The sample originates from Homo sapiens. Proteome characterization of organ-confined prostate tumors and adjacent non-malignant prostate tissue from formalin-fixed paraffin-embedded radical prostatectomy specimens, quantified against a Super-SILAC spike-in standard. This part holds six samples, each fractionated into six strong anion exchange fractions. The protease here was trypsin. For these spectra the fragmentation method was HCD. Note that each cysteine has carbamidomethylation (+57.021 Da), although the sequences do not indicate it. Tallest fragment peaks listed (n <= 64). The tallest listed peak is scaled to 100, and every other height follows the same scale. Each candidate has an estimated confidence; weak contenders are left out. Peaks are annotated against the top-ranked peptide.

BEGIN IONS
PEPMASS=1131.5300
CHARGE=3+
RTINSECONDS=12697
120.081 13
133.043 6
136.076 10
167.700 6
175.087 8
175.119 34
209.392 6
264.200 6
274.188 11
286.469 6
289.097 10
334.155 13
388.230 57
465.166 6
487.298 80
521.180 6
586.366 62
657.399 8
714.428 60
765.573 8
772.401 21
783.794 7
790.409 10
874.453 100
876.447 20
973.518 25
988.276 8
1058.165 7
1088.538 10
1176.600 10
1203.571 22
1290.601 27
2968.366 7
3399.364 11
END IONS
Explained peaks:
ion	m/z
y1	175.119
y2	274.188
y3	388.230
y4	487.298
y5	586.366
y6	657.399
y7	714.428
y8	874.453
y9	973.518
y10	1088.538
y11	1203.571
y12	1290.601
b2	334.155
b6	790.409
b9	1176.600
b6-H2O	772.401
internal CGA	289.097
imm F	120.081
imm C(cam)	133.043
imm Y	136.076
Likeliest peptide: FWLETLLCLIGESFDDYSDDVCGAVVNVR, confident, 99%
PTMs: only the fixed ones
Precursor mass error: -1.7 ppm
Protein: Eukaryotic translation initiation factor 4E (EIF4E, P06730)
Residues: 129-157
Protein's organism: Homo sapiens
Neutral mass: 3391.568 Da